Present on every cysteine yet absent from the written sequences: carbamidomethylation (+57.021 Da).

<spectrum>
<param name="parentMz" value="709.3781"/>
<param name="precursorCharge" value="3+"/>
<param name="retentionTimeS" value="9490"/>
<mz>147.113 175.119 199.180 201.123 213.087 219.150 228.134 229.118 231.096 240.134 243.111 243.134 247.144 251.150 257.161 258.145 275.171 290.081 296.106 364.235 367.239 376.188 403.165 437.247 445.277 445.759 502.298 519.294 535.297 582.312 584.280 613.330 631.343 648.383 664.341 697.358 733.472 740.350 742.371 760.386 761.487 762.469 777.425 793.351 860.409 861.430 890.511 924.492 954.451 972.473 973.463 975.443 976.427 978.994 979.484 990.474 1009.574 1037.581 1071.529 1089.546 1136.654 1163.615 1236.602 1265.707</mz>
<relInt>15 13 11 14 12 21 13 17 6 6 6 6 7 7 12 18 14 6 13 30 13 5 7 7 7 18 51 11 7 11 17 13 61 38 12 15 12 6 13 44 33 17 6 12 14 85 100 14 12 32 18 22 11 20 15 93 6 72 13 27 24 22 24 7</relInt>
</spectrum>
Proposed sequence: ILHLGNIEFVETEEGGLQK (secure, 99%)
Modifications: none
Chemical formula: C95H152N24O31
Theoretical neutral mass: 2125.1055 Da
Precursor mass error: +3.3 ppm
Neutral mass: 2125.112 Da
Residues whose order the peaks leave open: I1-H3, L4-N6, I7-E8, G16-L17
Annotated peaks: 890.511 is b(8), 990.474 is y(9), 861.430 is y(8), 1037.581 is b(9), 631.343 is y(6), 502.298 is y(5), 760.386 is y(7), 648.383 is b(6), 972.473 is y(9)-H2O, 364.235 is b(3), 1089.546 is y(10), 1236.602 is y(11), 1136.654 is b(10), 219.150 is int(FV-CO), 258.145 is y(2)-NH3, 445.759 is b(8)(2+), 229.118 is int(VE), 147.113 is y(1), 201.123 is int(VE-CO), 275.171 is y(2), 613.330 is y(6)-H2O, 1071.529 is y(10)-H2O, 742.371 is y(7)-H2O, 228.134 is int(NI), 257.161 is y(2)-H2O, 213.087 is int(ET-H2O), 519.294 is b(9)(2+), 199.180 is a(2), 247.144 is int(FV), 251.150 is int(LH), 437.247 is b(8)-NH3(2+), 445.277 is y(4), 231.096 is int(ET), 243.134 is int(IE), 376.188 is int(EFV)

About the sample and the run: The sample originates from Homo sapiens. Method development for a DNA pull-down combined with on-bead digestion and dimethyl labeling or label-free LC-MS/MS quantification to identify transcription factors binding specific DNA motifs. Pull-down conditions (digestion, detergent, extract and DNA amounts) are optimised with an SP1 motif, then applied to GATA1, RUNX1 and SP1 motifs in K562 cells, primary foreskin fibroblasts and PBMCs, alongside deep nuclear proteomes of K562 and PBMCs. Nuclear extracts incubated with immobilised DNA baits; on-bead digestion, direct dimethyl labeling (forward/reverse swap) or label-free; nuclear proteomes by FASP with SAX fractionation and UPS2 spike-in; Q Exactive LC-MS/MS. The sample: material: peripheral blood mononuclear cell nuclear extract; treatment: none (nuclear proteome); extract: nuclear extract, FASP digest; method: label-free, SAX fractionation; fraction: SAX pH 4. The fragmentation method was HCD.